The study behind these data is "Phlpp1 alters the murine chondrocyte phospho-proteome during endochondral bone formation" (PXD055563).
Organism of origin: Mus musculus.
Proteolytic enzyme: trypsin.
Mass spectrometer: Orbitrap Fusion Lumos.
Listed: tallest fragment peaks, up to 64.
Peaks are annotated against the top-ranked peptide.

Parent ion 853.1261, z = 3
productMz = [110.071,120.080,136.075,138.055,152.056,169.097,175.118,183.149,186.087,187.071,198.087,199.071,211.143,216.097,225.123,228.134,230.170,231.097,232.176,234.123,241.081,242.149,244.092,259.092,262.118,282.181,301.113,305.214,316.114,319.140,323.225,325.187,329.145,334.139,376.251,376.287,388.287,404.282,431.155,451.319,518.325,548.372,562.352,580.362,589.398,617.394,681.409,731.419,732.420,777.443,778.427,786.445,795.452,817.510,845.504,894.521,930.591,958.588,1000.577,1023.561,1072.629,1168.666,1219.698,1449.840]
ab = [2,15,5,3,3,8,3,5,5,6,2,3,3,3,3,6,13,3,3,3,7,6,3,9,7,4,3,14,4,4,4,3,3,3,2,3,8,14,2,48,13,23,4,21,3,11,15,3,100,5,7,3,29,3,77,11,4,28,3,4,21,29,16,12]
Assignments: imm. F (120.080), internal GE (187.071), internal NT-18 (198.087), internal NT (216.097), internal IN (228.134), internal TE (231.097), internal NF-28 (234.123), internal EE-18 (241.081), internal EE (259.092), internal NF (262.118), intact tag (305.214), internal GEE (316.114), internal NFG (319.140), internal NVD (329.145), internal FGE (334.139), a1 (376.287), b1 (404.282), y1 (451.319), b2 (518.325), y2-18 (562.352), y2 (580.362), a3 (589.398), b3 (617.394), y3 (681.409), b4 (732.420), y4-18 (777.443), y4-17 (778.427), y4 (795.452), a5 (817.510), b5 (845.504), y5 (894.521), a6 (930.591), b6 (958.588), y6 (1023.561), b7 (1072.629), b8 (1219.698)
Likeliest peptide: (tmtpro)-VNVDIINFGEEEVNTEK(tmtpro)
Confidence: 99%
Modifications: a TMTpro tag on the N-terminus and a TMTpro tag on K17; Formula: C100[13C]14H183N23[15N]4O38; Calculated mass: 2556.3568 Da; Precursor mass error: -0.1 ppm; Explained intensity: 76%; Organism: Mus musculus; Measured neutral mass: 2556.356 Da